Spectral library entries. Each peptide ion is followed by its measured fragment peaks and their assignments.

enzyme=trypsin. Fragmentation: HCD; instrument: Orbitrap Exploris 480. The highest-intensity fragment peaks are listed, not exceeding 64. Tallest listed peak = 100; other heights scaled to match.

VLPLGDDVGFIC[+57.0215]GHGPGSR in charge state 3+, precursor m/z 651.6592
101.07	6	?
120.08	17	imm(F)
129.10	8	internal VG-28
136.08	17	?
147.11	11	?
157.10	16	internal VG
175.12	9	y1
183.15	91	internal LP-28
185.09	9	?
185.13	6	?
185.16	100	a2
211.14	41	internal LP
213.09	7	?
213.16	49	b2
233.16	11	internal FI-28
261.16	12	internal FI
268.16	8	internal PLG
284.20	10	?
288.08	7	internal GDD
300.12	9	?
310.21	7	b3
357.14	12	?
383.19	18	internal PLGD
414.18	8	y8(2+)
416.22	14	y4
442.23	11	?
452.21	6	?
470.22	8	?
470.72	8	y9(2+)
471.23	10	?
473.25	33	y5
498.22	18	internal PLGDD
544.26	6	y10(2+)
572.77	20	y11(2+)
580.94	50	y17(3+)
586.28	7	?
607.85	16	?
610.30	10	y6
622.30	17	y12(2+)
642.36	7	?
667.33	22	y7
679.82	12	y13(2+)
707.42	7	?
737.33	8	y14(2+)
765.84	87	y15(2+)
801.38	13	?
822.38	34	y16(2+)
827.36	38	y8
830.50	9	?
831.50	24	?
832.51	33	?
870.91	57	y17(2+)
906.46	14	?
914.46	7	?
940.44	20	y9
945.49	17	?
973.43	6	?
1002.61	14	?
1044.57	17	?
1087.52	8	y10
1090.57	15	?
1117.64	15	?
1144.53	30	y11
1243.60	6	y12
Chance of being right: 99%

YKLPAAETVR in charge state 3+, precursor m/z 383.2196
101.07	11	?
102.06	26	imm(E)
104.05	13	?
110.07	9	?
115.09	7	?
120.08	83	?
129.10	36	?
130.09	7	?
136.08	100	imm(Y)
147.04	7	?
147.11	22	?
157.13	21	?
158.09	7	y1-17
159.09	16	?
170.06	18	?
173.13	7	?
175.12	41	y1
181.10	15	?
185.13	7	?
199.14	9	?
200.14	25	?
203.10	10	?
215.14	15	?
219.15	15	?
237.12	62	?
237.66	10	?
249.16	13	?
260.20	23	?
265.12	8	?
274.19	11	y2
292.13	11	?
292.17	9	b2
359.24	10	?
363.20	7	y7-18(2+)
375.18	13	?
375.24	43	y3
405.25	11	b3
418.20	12	?
433.24	7	?
438.27	9	?
474.29	17	?
486.27	12	y4-18
487.30	8	?
488.29	23	?
501.31	67	?
504.28	35	y4
519.27	28	?
523.30	11	?
524.29	9	?
535.32	11	?
537.28	21	?
573.34	9	b5
575.32	27	y5
580.31	20	?
582.28	7	?
585.33	13	?
599.31	7	?
602.35	10	?
651.36	19	?
654.30	8	?
664.38	11	?
666.34	10	?
679.39	7	?
793.43	9	?
Chance of being right: 99%